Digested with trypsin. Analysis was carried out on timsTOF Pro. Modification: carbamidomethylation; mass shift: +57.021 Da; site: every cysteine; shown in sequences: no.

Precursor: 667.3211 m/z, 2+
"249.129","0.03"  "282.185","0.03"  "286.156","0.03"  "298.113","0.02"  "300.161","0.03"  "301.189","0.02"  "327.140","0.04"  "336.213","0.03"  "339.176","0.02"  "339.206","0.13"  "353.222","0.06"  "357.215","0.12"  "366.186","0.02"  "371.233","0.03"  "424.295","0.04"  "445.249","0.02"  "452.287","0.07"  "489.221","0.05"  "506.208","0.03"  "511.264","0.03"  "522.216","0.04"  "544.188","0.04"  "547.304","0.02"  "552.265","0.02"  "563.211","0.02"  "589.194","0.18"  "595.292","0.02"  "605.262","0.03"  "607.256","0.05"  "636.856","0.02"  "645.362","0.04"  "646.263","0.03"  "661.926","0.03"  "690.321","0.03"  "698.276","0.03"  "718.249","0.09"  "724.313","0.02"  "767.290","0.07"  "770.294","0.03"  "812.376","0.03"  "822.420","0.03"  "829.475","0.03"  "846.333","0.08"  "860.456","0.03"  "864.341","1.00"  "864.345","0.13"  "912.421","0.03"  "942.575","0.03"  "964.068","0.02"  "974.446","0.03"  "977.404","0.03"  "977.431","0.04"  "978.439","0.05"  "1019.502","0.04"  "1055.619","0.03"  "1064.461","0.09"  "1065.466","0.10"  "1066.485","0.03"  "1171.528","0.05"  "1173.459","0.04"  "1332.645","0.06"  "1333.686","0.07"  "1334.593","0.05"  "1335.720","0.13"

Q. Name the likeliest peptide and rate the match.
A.
  GLVSIPCTDDEK (prob. 99%)

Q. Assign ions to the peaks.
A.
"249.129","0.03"[unassigned]  "282.185","0.03"[unassigned]  "286.156","0.03"[unassigned]  "298.113","0.02"[unassigned]  "300.161","0.03"[unassigned]  "301.189","0.02"[unassigned]  "327.140","0.04"[unassigned]  "336.213","0.03"[unassigned]  "339.176","0.02"[unassigned]  "339.206","0.13"[b4-H2O]  "353.222","0.06"[unassigned]  "357.215","0.12"[b4]  "366.186","0.02"[unassigned]  "371.233","0.03"[unassigned]  "424.295","0.04"[unassigned]  "445.249","0.02"[unassigned]  "452.287","0.07"[b5-H2O]  "489.221","0.05"[y8 2+]  "506.208","0.03"[y4]  "511.264","0.03"[unassigned]  "522.216","0.04"[unassigned]  "544.188","0.04"[unassigned]  "547.304","0.02"[unassigned]  "552.265","0.02"[unassigned]  "563.211","0.02"[unassigned]  "589.194","0.18"[internal-PCTDD]  "595.292","0.02"[unassigned]  "605.262","0.03"[unassigned]  "607.256","0.05"[y5]  "636.856","0.02"[unassigned]  "645.362","0.04"[unassigned]  "646.263","0.03"[unassigned]  "661.926","0.03"[unassigned]  "690.321","0.03"[unassigned]  "698.276","0.03"[unassigned]  "718.249","0.09"[unassigned]  "724.313","0.02"[unassigned]  "767.290","0.07"[y6]  "770.294","0.03"[unassigned]  "812.376","0.03"[unassigned]  "822.420","0.03"[unassigned]  "829.475","0.03"[unassigned]  "846.333","0.08"[y7-H2O]  "860.456","0.03"[unassigned]  "864.341","1.00"[y7]  "864.345","0.13"[unassigned]  "912.421","0.03"[unassigned]  "942.575","0.03"[unassigned]  "964.068","0.02"[unassigned]  "974.446","0.03"[unassigned]  "977.404","0.03"[unassigned]  "977.431","0.04"[y8]  "978.439","0.05"[unassigned]  "1019.502","0.04"[unassigned]  "1055.619","0.03"[unassigned]  "1064.461","0.09"[y9]  "1065.466","0.10"[y9 13C]  "1066.485","0.03"[unassigned]  "1171.528","0.05"[unassigned]  "1173.459","0.04"[unassigned]  "1332.645","0.06"[unassigned]  "1333.686","0.07"[unassigned]  "1334.593","0.05"[unassigned]  "1335.720","0.13"[unassigned]

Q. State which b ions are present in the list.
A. b4.

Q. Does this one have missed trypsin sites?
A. None present.

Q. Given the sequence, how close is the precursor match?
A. The theoretical m/z is 667.3188, which gives an error of +3.4 ppm.